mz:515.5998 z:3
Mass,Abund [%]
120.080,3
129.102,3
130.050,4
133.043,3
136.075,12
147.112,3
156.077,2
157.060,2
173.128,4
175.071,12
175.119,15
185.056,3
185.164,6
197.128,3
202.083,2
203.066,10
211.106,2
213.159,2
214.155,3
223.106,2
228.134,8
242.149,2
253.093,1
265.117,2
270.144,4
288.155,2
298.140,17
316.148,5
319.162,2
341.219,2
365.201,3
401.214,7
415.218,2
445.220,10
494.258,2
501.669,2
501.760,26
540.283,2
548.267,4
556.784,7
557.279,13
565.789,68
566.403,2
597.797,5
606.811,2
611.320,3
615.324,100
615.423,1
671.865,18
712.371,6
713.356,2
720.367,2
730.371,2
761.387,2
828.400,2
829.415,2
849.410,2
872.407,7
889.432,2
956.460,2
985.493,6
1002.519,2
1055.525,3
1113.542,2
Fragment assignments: y(1) = 175.119, y(3) = 401.214, y(6)²⁺ = 365.201, y(7) = 889.432, y(7)²⁺ = 445.220, y(8) = 1002.519, y(8)²⁺ = 501.760, y(9)²⁺ = 565.789, y(10)²⁺ = 615.324, y(11)²⁺ = 671.865, b(2) = 203.066, b(3) = 316.148, b(4) = 415.218, y(4)-NH3 = 540.283, y(5)-NH3 = 611.320, y(6)-NH3 = 712.371, y(7)-NH3 = 872.407, y(8)-NH3 = 985.493, y(9)-NH3 = 1113.542, y(9)-H2O²⁺ = 556.784, y(9)-NH3²⁺ = 557.279, y(10)-NH3²⁺ = 606.811, b(2)-H2O = 185.056, b(3)-H2O = 298.140, a(2) = 175.071, a(3) = 288.155, internal-IV-CO = 185.164, internal-IV = 213.159, internal-QL-CO = 214.155, internal-VQ = 228.134, internal-QL = 242.149, internal-IVQ = 341.219, immonium C(cam) = 133.043
Top candidate: DSIVQLC(cam)TARPER
Match probability: 0.99
Modified residues: carbamidomethylation on C7; Formula: C63H109N21O22S; Precursor error: -0.1 ppm; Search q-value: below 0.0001; Source protein: cAMP-dependent protein kinase type I-alpha regulatory subunit (PRKAR1A, P10644); Organism: Homo sapiens; Neutral mass: 1543.778 Da

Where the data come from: Taxonomy: Homo sapiens. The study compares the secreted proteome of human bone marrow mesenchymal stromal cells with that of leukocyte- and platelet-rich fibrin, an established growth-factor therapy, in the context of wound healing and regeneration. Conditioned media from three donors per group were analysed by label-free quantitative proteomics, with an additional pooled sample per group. Sample conditions: material: L-PRF conditioned medium; extract: conditioned medium, 3 kDa ultrafiltration. The proteins underwent trypsin digestion. Mass spectrometer LTQ Orbitrap Elite, fragmentation HCD.